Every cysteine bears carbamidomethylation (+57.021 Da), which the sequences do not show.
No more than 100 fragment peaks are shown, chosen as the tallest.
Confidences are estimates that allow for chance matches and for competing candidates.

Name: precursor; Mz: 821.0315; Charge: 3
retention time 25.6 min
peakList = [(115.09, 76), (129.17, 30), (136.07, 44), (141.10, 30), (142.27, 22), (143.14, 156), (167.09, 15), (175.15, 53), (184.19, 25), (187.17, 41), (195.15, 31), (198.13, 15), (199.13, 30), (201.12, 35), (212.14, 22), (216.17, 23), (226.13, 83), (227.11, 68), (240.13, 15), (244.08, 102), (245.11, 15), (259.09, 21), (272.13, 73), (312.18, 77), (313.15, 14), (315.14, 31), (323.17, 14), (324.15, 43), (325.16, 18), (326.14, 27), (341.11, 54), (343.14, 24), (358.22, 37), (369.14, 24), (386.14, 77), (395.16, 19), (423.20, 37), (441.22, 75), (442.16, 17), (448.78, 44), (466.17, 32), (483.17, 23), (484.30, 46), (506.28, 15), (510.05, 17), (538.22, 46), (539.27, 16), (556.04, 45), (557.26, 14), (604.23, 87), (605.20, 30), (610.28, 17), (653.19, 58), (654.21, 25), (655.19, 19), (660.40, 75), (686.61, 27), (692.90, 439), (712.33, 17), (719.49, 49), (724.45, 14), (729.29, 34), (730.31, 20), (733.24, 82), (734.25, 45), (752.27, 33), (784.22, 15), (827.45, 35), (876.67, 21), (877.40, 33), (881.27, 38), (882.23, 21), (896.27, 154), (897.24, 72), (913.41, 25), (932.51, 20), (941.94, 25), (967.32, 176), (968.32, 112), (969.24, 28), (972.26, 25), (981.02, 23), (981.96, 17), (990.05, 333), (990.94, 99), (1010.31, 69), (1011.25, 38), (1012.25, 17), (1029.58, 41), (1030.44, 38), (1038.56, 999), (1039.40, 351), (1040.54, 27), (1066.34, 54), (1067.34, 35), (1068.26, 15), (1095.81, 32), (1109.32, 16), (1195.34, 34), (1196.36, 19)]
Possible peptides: {"AAENPPEVDDVEEVAYEYEHR": "99%"}
Modified residues: none
Formula: C106H153N27O41
Theoretical neutral mass: 2460.0717 Da
Precursor mass error: +0.4 ppm
Explained intensity: 57%
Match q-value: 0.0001
Source protein: LD46502p (qkr58E-3, Q95TJ8)
Protein positions: 242-262
Species: Drosophila melanogaster
Residues whose order the peaks leave open: P6-V8, D9-V14
Matched peaks:
y17^2+ or b10 1038.56
y17^3+ 692.90
y16^2+ 990.05
y7 967.32
b2 143.14
y6 896.27
y7 iso1 968.32
a3 244.08
y4 604.23
y5 733.24
y2 312.18
b4 386.14
a2 115.09
y3 441.22
b3 272.13
y6 iso1 897.24
y1 175.15
y5 iso1 734.25
Y immonium 136.07
y3-H2O 423.20
y13^2+ 827.45
b5-NH3 466.17
y4 iso1 605.20
b4-NH3 369.14
b5 483.17
y3 iso1 442.16

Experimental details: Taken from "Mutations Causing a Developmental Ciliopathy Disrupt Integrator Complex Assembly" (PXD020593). The study covers Drosophila melanogaster and Homo sapiens. Sample conditions: strain: S2. Proteins were cut into peptides with trypsin. What were the spectra measured on? Orbitrap Fusion. The fragment scans are low resolution (about ±0.5 m/z).